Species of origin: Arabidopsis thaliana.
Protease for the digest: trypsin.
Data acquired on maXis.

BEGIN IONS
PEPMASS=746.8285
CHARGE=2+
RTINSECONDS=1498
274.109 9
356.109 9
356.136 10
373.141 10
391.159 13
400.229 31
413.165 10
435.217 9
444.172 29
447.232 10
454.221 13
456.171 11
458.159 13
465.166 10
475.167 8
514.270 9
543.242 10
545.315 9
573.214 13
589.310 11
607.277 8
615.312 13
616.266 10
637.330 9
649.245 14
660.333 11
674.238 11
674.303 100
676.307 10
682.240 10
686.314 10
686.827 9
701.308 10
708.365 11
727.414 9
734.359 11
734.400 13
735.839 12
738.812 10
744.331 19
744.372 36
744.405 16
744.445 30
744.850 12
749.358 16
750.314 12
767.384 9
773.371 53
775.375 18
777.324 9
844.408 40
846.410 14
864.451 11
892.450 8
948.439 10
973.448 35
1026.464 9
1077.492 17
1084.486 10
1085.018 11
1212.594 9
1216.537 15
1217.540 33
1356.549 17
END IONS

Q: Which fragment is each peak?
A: 400.229 [y3+]; 514.270 [y4+]; 674.303 [y5+]; 773.371 [y6+]; 844.408 [y7+]; 973.448 [y8+]; 1216.537 [y10+]; 391.159 [b3+]; 649.245 [b5+]; 1084.486 [y9-H2O+]; 543.242 [y9-NH3++]; 444.172 [int(NEEA)]

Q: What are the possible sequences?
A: FENEEAVC(cam)NPQR - 99%

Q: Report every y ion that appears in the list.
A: y3, y4, y5, y6, y7, y8 and y10.